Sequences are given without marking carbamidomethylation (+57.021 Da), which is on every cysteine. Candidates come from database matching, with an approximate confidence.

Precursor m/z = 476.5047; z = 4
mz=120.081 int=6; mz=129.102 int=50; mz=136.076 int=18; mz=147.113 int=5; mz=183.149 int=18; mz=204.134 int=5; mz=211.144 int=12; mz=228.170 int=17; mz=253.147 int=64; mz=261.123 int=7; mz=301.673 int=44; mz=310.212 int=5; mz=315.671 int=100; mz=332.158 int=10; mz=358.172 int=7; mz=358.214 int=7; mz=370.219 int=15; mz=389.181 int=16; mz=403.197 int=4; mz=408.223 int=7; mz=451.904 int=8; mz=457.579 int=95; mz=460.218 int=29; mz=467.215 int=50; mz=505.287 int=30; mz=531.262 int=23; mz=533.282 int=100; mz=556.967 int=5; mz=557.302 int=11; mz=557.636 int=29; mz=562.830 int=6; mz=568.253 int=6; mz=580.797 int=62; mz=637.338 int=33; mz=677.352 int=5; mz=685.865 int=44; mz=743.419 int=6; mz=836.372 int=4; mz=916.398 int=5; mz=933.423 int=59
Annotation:
y1 +K 147.113
y2 +G 204.134
y4 +GF 408.223
y5 +C 568.253
y8 +GPN 836.372
y9 +P 933.423
y9 2+ 467.215
y10 2+ +K 531.262
y11 2+ +V 580.797
y12 2+ +I 637.338
y13 2+ +P 685.865
y13 3+ 457.579
b4 370.219
b5 +Y 533.282
b6 2+ +P 315.671
b7 +I 743.419
b11 2+ 562.830
y1-H2O 129.102
y9-NH3 916.398
y13-NH3 2+ 677.352
a5 505.287
internal PI-CO 183.149
internal PI 211.144
internal VK 228.170
internal YP 261.123
internal PIV 310.212
Imm-F 120.081
Imm-Y 136.076
Best candidate: GRVGYPIVKPGPNCGFGK
Certainty: very high
Alternatives: none close
Mods: only the fixed ones; Formula: C86H135N25O22S; Monoisotopic mass: 1901.9934 Da; Explained intensity: 77%; Backbone bonds with an ion: 12 of 17; Residues whose order the peaks leave open: G1-G4, P12-N13, G15-F16

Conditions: Conditions of this sample: run type: standard. Note that fragmentation was by HCD. Source: synthetic peptides.